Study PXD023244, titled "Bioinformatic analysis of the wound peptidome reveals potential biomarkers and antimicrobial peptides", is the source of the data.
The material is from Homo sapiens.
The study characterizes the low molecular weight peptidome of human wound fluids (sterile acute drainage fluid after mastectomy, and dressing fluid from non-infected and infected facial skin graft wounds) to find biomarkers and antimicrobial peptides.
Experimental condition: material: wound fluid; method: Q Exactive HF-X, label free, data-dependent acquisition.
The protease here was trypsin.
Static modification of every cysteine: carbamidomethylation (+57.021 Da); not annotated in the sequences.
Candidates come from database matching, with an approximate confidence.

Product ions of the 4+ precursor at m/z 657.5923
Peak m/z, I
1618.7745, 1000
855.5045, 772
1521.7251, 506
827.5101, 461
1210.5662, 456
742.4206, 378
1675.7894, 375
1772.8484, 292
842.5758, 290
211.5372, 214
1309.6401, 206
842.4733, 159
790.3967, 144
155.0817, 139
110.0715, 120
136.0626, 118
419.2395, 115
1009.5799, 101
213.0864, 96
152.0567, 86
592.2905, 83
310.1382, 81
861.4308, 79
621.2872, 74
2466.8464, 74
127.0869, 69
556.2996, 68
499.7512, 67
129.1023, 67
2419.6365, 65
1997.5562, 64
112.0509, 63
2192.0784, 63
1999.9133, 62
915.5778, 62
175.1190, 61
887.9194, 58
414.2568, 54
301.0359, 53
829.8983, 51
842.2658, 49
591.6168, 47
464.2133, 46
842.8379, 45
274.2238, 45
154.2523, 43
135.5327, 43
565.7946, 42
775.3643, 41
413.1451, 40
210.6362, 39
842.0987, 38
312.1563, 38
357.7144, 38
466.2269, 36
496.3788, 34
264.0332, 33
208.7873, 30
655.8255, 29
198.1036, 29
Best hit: LSSRQLGLPGPPDVPDHAAYHPFR (0.99)
Formula: C119H179N35O33
Precursor mass error: -0.1 ppm
Bond coverage: 13 of 23
Protein match: Inter-alpha-trypsin inhibitor heavy chain H4 (ITIH4, Q14624)
Organism: Homo sapiens
Neutral mass: 2626.340 Da
Peptide ends: one end was not made by the enzyme
Labelled peaks:
m/z 110.0715: immonium H
m/z 127.0869: PG-28 internal
m/z 155.0817: PG internal
m/z 175.1190: y1
m/z 213.0864: PD internal
m/z 310.1382: PPD internal
m/z 312.1563: PDV internal
m/z 419.2395: y3
m/z 464.2133: PGPPD internal
m/z 499.7512: y8^2+
m/z 556.2996: y4
m/z 591.6168: y16^3+
m/z 621.2872: PPDVPD internal
m/z 742.4206: b7
m/z 790.3967: y6
m/z 827.5101: a8
m/z 829.8983: y15-17^2+
m/z 855.5045: b8
m/z 861.4308: y7
m/z 1009.5799: b10
m/z 1210.5662: y10
m/z 1309.6401: y11
m/z 1521.7251: y13
m/z 1618.7745: y14
m/z 1675.7894: y15
m/z 1772.8484: y16
m/z 2192.0784: b21-17